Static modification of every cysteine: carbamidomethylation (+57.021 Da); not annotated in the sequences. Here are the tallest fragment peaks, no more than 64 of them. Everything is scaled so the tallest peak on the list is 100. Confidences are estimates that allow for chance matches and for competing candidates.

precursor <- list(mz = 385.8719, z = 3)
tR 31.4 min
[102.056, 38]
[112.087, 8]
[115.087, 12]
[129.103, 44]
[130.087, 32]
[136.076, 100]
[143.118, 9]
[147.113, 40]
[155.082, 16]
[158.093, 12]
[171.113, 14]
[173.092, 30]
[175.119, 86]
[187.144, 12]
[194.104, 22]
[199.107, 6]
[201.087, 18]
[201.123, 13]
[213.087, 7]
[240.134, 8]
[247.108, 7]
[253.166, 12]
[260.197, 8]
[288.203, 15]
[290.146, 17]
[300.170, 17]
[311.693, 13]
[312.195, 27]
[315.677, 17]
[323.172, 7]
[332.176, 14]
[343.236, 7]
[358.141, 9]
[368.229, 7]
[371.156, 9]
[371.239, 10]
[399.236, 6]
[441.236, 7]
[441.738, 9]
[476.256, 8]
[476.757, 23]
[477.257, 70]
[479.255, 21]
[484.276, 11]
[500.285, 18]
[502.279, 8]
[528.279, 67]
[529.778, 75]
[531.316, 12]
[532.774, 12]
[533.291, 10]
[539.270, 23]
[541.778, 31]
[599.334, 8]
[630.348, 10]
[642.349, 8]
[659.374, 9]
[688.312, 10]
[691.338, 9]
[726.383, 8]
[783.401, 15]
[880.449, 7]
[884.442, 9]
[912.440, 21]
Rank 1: QLLENQGPEK - weak, 55%
Explained peaks: 147.113 y1 | 484.276 b4 | 726.383 b6 | 783.401 b7 | 880.449 b8 | 129.103 y1-H2O | 130.087 y1-NH3 | 102.056 imm E

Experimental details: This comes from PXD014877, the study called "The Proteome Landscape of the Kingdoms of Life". Sample details: organism: Gallus gallus; fraction: high-pH fraction 7. Protease for the digest: trypsin. Acquisition details: instrument Q Exactive, fragmentation HCD.